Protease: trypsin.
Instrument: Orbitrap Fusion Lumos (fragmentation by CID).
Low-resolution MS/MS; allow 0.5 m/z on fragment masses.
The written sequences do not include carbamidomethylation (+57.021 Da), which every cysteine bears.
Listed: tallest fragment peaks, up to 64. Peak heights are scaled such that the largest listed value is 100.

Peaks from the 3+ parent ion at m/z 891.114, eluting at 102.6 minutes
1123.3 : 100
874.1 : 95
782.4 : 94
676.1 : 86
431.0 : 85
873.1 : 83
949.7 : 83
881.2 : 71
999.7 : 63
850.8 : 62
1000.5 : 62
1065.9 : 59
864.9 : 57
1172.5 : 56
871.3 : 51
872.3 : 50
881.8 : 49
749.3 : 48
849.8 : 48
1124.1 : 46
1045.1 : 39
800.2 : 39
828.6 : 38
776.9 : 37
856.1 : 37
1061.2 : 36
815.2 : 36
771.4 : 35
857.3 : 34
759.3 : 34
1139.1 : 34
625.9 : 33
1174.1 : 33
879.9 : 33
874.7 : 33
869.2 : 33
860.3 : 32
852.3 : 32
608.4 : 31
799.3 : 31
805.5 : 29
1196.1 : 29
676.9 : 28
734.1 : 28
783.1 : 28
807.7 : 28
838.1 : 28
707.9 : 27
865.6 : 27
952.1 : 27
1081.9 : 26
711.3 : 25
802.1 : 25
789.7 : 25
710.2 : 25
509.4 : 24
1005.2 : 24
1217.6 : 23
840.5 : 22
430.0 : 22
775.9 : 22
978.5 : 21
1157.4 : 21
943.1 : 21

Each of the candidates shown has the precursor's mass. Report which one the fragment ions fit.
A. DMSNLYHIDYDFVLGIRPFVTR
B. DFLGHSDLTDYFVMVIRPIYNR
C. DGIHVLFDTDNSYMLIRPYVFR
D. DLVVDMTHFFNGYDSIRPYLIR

D
b and y ions matched: 6 for A, 2 for B, 1 for C and 11 for D.

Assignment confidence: very high, 99%
Assigned peaks: 1123.3 is y18^2; 782.4 is y19^3; 949.7 is y15^2; 881.2 is y14^2; 1065.9 is y17^2; 1172.5 is y19^2; 871.3 is b15^2; 749.3 is y18^3; 734.1 is y12^2; 807.7 is y13^2; 509.4 is y8^2